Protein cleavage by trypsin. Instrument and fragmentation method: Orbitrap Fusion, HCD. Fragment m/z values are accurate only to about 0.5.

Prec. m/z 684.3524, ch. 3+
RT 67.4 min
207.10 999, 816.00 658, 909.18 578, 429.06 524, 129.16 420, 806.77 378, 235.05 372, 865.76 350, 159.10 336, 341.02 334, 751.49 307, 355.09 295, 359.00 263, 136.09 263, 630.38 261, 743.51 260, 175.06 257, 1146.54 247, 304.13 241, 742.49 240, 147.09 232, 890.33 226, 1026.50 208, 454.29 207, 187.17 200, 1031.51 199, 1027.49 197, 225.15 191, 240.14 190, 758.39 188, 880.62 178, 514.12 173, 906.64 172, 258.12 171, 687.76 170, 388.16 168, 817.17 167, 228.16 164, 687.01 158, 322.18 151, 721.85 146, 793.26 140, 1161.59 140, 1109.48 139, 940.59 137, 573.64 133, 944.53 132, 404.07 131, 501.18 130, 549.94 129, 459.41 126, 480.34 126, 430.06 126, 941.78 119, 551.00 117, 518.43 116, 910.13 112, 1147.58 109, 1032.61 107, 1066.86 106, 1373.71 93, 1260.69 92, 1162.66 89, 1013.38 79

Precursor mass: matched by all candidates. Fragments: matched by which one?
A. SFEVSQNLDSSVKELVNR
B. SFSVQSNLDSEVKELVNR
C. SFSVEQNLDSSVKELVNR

The answer is SFSVEQNLDSSVKELVNR, option C. The matched b and y ions number 16 for A, 12 for B and 19 for C.

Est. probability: 99%
Ions assigned: y1 = 175.06 | a2 = 207.10 | b2 = 235.05 | b3-H2O = 304.13 | b3 = 322.18 | y3 = 388.16 | y4 = 501.18 | y10^2 = 573.64 | y5 or y11^2 = 630.38 | y12^2 = 687.76 | y13-H2O^2 = 742.49 | y13^2 = 751.49 | y6 = 758.39 | y14^2 = 816.00 | y15^2 = 865.76 | y16^2 = 909.18 | y8 = 944.53 | y9-H2O = 1013.38 | y9 = 1031.51 | y9 iso1 = 1032.61 | y10 = 1146.54 | y10 iso1 = 1147.58 | y12 = 1373.71